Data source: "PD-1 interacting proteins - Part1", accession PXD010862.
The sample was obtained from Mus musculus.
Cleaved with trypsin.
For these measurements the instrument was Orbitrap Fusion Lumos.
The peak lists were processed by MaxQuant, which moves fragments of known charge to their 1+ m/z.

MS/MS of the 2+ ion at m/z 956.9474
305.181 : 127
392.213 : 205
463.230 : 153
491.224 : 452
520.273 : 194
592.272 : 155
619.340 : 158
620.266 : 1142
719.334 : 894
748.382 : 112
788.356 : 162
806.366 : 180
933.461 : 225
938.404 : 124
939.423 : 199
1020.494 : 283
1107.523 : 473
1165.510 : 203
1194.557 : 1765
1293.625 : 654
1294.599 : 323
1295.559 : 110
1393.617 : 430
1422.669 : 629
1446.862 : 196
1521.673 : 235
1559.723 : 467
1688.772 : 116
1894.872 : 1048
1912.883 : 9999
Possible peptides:
- QPIYLNC(cam)SC(cam)VTGGSASAK [60%]
Peak assignments:
m/z 305.181: y3
m/z 520.273: y6
m/z 1393.617: b12
m/z 1912.883: precursor